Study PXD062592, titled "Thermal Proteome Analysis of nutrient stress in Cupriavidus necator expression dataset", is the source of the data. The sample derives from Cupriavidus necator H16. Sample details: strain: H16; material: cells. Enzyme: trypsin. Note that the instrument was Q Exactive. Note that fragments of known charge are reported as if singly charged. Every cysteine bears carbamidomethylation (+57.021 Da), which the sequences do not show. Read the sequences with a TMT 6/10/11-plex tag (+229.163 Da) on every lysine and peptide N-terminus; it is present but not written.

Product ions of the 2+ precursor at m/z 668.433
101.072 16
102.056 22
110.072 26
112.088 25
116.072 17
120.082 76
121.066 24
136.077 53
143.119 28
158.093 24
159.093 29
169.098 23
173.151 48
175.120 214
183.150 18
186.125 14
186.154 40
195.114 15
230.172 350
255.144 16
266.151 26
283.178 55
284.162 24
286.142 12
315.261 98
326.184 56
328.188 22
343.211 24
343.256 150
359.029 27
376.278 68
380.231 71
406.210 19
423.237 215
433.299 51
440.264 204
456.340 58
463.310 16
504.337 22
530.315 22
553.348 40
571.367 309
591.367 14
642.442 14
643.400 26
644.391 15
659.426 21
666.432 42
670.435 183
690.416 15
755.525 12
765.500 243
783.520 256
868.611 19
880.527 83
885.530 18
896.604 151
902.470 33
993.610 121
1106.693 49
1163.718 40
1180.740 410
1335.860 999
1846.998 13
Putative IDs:
* LLDVLLPPAR - 0.99
Modifications: only the fixed ones; Formula: C60[13C]4H111N14[15N]O15; Monoisotopic mass: 1334.8489 Da; Intensity explained: 73%; Cleavages seen: 8 of 9; Taxon: Cupriavidus necator; Order taken from the database: P8-A9
Labelled peaks:
| m/z | ion |
|---|---|
| 175.120 | y1 |
| 343.211 | y3 |
| 440.264 | y4 |
| 553.348 | y5 |
| 666.432 | y6 |
| 765.500 | y7 |
| 880.527 | y8 |
| 993.610 | y9 |
| 343.256 | b1 |
| 456.340 | b2 |
| 571.367 | b3 |
| 670.435 | b4 |
| 783.520 | b5 |
| 896.604 | b6 |
| 158.093 | y1-NH3 |
| 326.184 | y3-NH3 |
| 423.237 | y4-NH3 |
| 315.261 | a1 |
| 642.442 | a4 |
| 755.525 | a5 |
| 868.611 | a6 |
| 659.426 | precursor-H2O++ |
| 1335.860 | precursor |
| 169.098 | internal PA |
| 195.114 | internal PP |
| 266.151 | internal PPA |
| 328.188 | internal LDV |
| 112.088 | imm R-NH3 |
| 230.172 | cleaved tag |